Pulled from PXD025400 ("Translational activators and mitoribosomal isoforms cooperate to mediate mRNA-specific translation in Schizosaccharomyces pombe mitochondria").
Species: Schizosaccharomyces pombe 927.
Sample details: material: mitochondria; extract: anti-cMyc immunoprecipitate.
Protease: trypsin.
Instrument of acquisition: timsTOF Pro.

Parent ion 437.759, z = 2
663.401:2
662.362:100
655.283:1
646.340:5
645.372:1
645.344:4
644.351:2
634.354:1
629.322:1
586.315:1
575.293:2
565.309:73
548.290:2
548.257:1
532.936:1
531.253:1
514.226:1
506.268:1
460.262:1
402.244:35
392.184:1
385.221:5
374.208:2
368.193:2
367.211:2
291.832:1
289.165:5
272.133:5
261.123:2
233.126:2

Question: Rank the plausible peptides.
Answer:
1. LVPYLNR | 98%

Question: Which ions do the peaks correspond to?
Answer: 233.126 -> int PY-28 | 261.123 -> int PY | 272.133 -> y2-17 | 289.165 -> y2 | 374.208 -> int PYL | 385.221 -> y3-17 | 402.244 -> y3 | 548.290 -> y4-17 | 565.309 -> y4 | 645.344 -> y5-17 | 662.362 -> y5

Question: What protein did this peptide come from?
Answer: FAS1 domain-containing protein fsc1 (fsc1, O94439), residues 54 to 60.

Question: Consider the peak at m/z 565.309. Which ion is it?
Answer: The ion at m/z 565.309 is y4, corresponding to the last 4 residues (YLNR), charge 1+.

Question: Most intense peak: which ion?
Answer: That peak, m/z 662.362, is y5: the last 5 residues (PYLNR), charge 1+.

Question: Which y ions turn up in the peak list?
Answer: y2, y3, y4 and y5.